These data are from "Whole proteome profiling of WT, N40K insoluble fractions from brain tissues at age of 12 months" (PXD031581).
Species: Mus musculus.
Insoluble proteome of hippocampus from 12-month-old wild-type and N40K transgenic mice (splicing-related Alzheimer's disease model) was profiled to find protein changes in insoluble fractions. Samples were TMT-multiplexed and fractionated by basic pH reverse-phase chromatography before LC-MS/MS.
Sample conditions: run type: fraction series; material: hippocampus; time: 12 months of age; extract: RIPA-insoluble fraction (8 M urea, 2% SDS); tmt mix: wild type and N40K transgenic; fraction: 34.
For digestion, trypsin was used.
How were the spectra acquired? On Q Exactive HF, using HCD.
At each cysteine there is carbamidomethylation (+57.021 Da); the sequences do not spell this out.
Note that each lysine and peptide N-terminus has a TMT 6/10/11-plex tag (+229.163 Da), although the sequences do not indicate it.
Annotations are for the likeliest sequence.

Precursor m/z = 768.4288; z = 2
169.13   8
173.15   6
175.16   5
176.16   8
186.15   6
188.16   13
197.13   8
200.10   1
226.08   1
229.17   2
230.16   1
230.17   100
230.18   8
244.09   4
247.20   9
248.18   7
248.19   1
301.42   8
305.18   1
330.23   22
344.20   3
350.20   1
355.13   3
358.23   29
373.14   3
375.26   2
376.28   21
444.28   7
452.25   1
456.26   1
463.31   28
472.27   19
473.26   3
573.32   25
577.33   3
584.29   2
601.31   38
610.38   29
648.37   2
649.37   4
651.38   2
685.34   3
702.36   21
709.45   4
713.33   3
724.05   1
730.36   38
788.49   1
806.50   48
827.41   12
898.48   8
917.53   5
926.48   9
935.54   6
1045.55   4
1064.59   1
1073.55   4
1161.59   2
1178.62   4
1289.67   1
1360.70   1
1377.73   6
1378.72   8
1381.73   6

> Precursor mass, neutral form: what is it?
The neutral mass is 1534.843 Da, from (m/z − 1.00728) × 2.

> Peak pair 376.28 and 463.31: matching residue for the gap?
The spacing of 87.03 matches serine (S), whose residue mass is 87.03.

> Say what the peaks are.
376.28 [y1 +K]; 463.31 [y2 +S]; 610.38 [y3 +F]; 709.45 [y4 +V]; 806.50 [y5 +P]; 935.54 [y6 +E]; 1064.59 [y7 +E]; 1178.62 [y8 +N]; 358.23 [b1 +Q]; 472.27 [b2 +N]; 601.31 [b3 +E]; 730.36 [b4 +E]; 827.41 [b5 +P]; 926.48 [b6 +V]; 1073.55 [b7 +F]; 788.49 [y5-H2O]; 917.53 [y6-H2O]; 584.29 [b3-NH3]; 713.33 [b4-NH3]; 330.23 [a1]; 444.28 [a2]; 573.32 [a3]; 702.36 [a4]; 898.48 [a6]; 1045.55 [a7]; 169.13 [internal-PV-CO]; 197.13 [internal-PV]; 226.08 [internal-NE-H2O]; 244.09 [internal-NE]; 344.20 [internal-PVF]; 355.13 [internal-NEE-H2O]; 373.14 [internal-NEE]; 230.17 [whole tag]

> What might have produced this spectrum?
1. QNEEPVFSK (almost certain)

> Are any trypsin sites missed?
Zero missed sites.

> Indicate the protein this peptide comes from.
A-type potassium channel modulatory protein DPP6 (Dpp6, Q9Z218), residues 372 to 380.

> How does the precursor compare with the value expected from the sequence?
Theory gives m/z 768.4271; the error is then +2.2 ppm.

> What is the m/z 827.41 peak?
The signal at m/z 827.41 corresponds to b5, namely the first 5 residues (QNEEP), charge 1+.